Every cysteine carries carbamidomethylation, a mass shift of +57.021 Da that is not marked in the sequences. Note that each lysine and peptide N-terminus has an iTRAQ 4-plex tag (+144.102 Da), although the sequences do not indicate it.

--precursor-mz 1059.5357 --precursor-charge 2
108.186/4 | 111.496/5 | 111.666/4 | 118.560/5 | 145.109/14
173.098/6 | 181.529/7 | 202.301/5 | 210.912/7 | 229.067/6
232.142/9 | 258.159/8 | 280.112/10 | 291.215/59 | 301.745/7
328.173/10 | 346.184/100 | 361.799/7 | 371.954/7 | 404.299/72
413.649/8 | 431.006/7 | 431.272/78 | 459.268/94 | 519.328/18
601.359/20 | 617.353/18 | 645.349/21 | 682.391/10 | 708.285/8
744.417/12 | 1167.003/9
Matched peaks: 145.109 [intact tag], 232.142 [b1], 291.215 [y1], 328.173 [b2-H2O], 346.184 [b2], 404.299 [y2], 431.272 [a3], 459.268 [b3], 519.328 [y3], 617.353 [a4], 645.349 [b4], 682.391 [y4], 744.417 [b5]
Rank 1: SNIWVAGDAACFYDIK
ID confidence: near certain, 99%
Chemical formula: C91[13C]6H144N22[15N]2O27S; Theoretical neutral mass: 2117.0495 Da; Explained intensity: 79%; Neutral mass: 2117.057 Da; Order taken from the database: A6-F12

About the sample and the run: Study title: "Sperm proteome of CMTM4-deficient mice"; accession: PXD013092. Sample organism: Mus musculus. The sample: material: sperm; itraq mix: Cmtm4 knockout and wild type. Cleaved with trypsin. Tandem mass spectra were obtained on Q Exactive.